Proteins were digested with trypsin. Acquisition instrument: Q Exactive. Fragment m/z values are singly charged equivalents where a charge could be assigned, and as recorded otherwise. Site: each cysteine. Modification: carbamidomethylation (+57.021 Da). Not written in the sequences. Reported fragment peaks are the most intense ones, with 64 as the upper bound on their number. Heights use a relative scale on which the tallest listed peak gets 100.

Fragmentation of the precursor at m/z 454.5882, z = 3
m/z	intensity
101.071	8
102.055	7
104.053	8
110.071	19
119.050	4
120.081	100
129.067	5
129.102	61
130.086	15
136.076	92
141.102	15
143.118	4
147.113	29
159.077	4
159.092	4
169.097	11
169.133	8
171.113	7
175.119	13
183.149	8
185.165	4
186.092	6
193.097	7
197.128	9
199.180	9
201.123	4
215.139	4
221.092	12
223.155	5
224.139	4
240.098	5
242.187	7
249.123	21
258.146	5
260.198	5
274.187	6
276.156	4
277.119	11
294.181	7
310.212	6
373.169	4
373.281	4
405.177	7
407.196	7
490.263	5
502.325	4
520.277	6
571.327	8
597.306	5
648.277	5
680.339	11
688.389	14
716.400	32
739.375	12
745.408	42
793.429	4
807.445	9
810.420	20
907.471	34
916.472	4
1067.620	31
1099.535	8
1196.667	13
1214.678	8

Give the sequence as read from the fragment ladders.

From precursor m/z 454.5882 and charge 3+, the neutral mass comes to 1360.743 Da.

Stepping through the y ions from the C-terminus, beginning from water plus a proton (19.018):
y1 147.113: +128.095 = K
y2 276.156: +129.043 = E
y3 407.196: +131.040 = M
y4 520.277: +113.081 = L/I
y6 716.400: +196.123 = maybe P + V; order not shown
y 1214.678: +498.278 = a gap that this step does not resolve
Taking the last y ion from MH+ leaves 147.07 = F

Beginning at a proton (1.007), read the b ions from the N-terminus:
b2 277.119: +276.112 = maybe E + F; order not shown
b3 405.177: +128.058 = Q

From b 277.119, y 1214.678 and the neutral mass: 129.04 = E
From b 405.177, y 716.400 and the neutral mass: 241.18 = maybe K + L/I; order not shown

These steps get as far as FEQ[241.18 Da][196.123 Da]LMEK, leaving the gaps open. Any L could be I.

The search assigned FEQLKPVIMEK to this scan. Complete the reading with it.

241.18: LK, 241.179 by calculation
196.123: PV, 196.121 by calculation
Peptide mass: 1360.742 Da (calculated).

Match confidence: 99%
Fragment assignments:
- 101.07: imm(Q)
- 102.06: imm(E)
- 104.05: imm(M)
- 120.08: imm(F)
- 129.10: y1-H2O
- 130.09: y1-NH3
- 147.11: y1
- 249.12: a2
- 258.15: y2-H2O
- 276.16: y2
- 277.12: b2
- 310.21: internal-PVI
- 405.18: b3
- 407.20: y3
- 520.28: y4
- 716.40: y6
- 1067.62: y9-H2O
- 1196.67: y10-H2O
- 1214.68: y10